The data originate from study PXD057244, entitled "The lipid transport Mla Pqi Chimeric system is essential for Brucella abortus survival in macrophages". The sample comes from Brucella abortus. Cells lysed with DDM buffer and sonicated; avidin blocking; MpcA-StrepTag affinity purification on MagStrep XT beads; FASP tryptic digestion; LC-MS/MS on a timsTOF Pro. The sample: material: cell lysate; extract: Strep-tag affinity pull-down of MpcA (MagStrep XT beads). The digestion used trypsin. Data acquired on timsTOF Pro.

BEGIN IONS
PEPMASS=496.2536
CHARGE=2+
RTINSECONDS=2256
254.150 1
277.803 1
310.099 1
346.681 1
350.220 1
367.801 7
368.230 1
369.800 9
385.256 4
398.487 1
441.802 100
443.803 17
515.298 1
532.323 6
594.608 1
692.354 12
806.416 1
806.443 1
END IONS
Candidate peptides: {"DAIC[Carbamidomethyl]FPIR": 0.90}
PTMs: carbamidomethylation on C4
Theoretical neutral mass: 990.4957 Da
Backbone bonds with an ion: 3 of 7
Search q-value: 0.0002
From protein: Uncharacterized protein (BruAb2_0603, Q578B9)
Protein's organism: Brucella abortus
Order not fixed by the main ion series: D1-I3, P6-R8
Peak identities:
- y_5, 692.354
- y_4, 532.323
- y_3, 385.256
- y_3-NH3, 368.230
- y_4-NH3, 515.298
- y_5²⁺, 346.681